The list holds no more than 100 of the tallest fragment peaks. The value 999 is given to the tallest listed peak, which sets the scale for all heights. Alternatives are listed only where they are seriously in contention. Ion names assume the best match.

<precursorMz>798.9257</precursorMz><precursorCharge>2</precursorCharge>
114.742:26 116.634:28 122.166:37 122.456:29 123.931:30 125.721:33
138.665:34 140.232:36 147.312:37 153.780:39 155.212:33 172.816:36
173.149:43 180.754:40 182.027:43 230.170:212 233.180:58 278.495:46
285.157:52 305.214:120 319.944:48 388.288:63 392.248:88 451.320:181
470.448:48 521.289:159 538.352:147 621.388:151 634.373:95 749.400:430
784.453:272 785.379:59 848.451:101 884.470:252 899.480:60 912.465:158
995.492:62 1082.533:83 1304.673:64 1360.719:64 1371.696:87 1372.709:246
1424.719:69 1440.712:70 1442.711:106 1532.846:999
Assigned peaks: y1 = 451.32, y2 = 538.35, y4 = 848.45, b1 = 392.25, b2 = 521.29, b3 = 634.37, b4 = 749.40, b5 = 912.47, y3-CH4SO = 621.39, y4-CH4SO = 784.45, y5-CH4SO = 899.48, b7-CH4SO = 1082.53, a5 = 884.47, tag ion = 305.21
Peptide candidates:
- (tmtpro)-SELDYM(ox)SK(tmtpro)	confident
PTMs: a TMTpro tag on the N-terminus, oxidation on M6 and a TMTpro tag on K8 | Elemental formula: C57[13C]14H115N11[15N]4O23S | Mass error: +0.4 ppm | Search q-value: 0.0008 | Protein: Titin (Ttn, A2ASS6) | Location: 34009-34016 | Precursor neutral mass: 1595.837 Da

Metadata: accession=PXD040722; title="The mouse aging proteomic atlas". Organism: Mus musculus. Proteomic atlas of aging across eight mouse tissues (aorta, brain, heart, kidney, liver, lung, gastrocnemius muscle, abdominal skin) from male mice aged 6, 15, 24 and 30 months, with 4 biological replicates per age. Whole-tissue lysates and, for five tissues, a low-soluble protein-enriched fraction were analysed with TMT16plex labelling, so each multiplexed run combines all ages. Conditions of this sample: strain: C57BL/6J; genotype: wild type; mixed in run: ages 6, 15, 24 and 30 months. Digestion of the proteins employed trypsin. Instrument = Orbitrap Fusion Lumos.